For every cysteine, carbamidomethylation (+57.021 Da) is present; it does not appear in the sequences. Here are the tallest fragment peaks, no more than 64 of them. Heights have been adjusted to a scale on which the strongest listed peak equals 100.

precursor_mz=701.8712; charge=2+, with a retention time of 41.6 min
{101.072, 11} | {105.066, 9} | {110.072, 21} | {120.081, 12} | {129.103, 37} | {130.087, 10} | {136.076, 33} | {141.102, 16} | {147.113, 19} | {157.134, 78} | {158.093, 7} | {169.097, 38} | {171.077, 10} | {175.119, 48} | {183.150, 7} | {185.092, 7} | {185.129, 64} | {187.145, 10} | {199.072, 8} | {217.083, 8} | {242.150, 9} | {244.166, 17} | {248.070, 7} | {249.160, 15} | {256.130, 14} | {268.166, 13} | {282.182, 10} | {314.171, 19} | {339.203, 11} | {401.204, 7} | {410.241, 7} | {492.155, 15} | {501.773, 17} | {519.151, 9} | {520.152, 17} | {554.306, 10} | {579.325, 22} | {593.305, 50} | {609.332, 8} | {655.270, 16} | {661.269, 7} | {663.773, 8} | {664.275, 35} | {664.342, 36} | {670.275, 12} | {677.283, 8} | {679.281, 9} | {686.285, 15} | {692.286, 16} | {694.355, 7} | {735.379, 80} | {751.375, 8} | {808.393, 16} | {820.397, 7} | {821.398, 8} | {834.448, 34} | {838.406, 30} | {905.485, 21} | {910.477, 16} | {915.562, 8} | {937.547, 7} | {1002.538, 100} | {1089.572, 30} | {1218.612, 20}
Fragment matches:
* 136.08 = imm(Y)
* 141.10 = int PA-CO
* 157.13 = a2
* 158.09 = y1-NH3
* 169.10 = int PA
* 175.12 = y1
* 185.09 = int SP
* 185.13 = b2
* 199.07 = int ES-H2O
* 217.08 = int ES
* 242.15 = int AVA
* 256.13 = int SPA
* 268.17 = int PAV
* 314.17 = b3
* 339.20 = int PAVA
* 401.20 = b4
* 410.24 = int PAVAA
* 501.77 = y10^2+
* 593.31 = y5
* 664.34 = y6
* 735.38 = y7
* 834.45 = y8
* 905.49 = y9
* 1002.54 = y10
* 1089.57 = y11
* 1218.61 = y12
Best candidate: AIESPAVAAPAYSR
Probability: 0.99
PTMs: none; Bond coverage: 9 of 13; Source protein: Heat shock protein beta-1 (HSPB1, P04792); Location: 62-75; Protein's organism: Homo sapiens; Precursor neutral mass: 1401.728 Da; Order not fixed by the main ion series: A1-I2, P10-S13

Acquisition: Derived from Homo sapiens. The sample: material: bladder tissue; method: LC-MS/MS, Q Exactive HF. Fragmentation = HCD.